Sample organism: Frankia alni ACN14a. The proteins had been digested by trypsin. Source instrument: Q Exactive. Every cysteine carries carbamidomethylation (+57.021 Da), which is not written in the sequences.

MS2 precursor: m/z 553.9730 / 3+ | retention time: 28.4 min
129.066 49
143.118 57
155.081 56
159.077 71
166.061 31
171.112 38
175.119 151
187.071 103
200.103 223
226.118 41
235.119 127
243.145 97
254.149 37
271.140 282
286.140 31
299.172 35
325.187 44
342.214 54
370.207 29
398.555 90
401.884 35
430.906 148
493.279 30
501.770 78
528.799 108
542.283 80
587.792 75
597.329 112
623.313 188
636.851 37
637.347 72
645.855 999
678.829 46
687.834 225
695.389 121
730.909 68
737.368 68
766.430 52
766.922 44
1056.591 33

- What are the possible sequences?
  GAAAVPHAAEAIAAAGRR - 99%

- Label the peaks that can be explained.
  129.066 -> b2 | 143.118 -> int. AV-CO | 171.112 -> int. AV | 175.119 -> y1 | 200.103 -> b3 | 235.119 -> int. PH | 243.145 -> a4 | 271.140 -> b4 | 342.214 -> a5 | 370.207 -> b5 | 493.279 -> y10++ | 528.799 -> y11++ | 597.329 -> y12++ | 637.347 -> y13-NH3++ | 645.855 -> y13++ | 695.389 -> y14++ | 730.909 -> y15++ | 766.430 -> y16++ | 1056.591 -> y11

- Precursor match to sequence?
  The m/z calculates to 553.9728, so the error is +0.4 ppm.

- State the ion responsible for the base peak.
  The ion y13++ gives the peak at m/z 645.855; it corresponds to the last 13 residues (PHAAEAIAAAGRR), charge 2+.